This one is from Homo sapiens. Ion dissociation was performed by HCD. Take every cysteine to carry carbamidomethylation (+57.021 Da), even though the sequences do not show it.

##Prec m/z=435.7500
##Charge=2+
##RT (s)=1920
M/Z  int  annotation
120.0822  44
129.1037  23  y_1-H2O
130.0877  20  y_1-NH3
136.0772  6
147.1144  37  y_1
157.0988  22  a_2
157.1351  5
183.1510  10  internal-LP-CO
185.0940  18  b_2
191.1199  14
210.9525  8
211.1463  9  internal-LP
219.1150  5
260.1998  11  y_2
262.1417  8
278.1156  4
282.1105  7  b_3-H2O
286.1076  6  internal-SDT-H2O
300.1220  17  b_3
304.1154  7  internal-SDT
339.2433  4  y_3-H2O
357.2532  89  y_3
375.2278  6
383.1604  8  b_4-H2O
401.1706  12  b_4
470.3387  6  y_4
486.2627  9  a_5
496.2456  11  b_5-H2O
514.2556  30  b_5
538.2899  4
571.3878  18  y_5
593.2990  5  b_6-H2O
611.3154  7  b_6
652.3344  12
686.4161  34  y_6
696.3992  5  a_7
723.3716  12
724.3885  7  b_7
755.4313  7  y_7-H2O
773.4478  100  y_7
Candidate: PSDTLPLK (prob. 0.90)
Calculated mass: 869.4858 Da
Precursor mass error: -0.4 ppm
Bonds covered: 7 of 7
From protein: Forkhead box protein N3 (FOXN3, O00409)
Location: 431-438
Order not shown by the fragments: none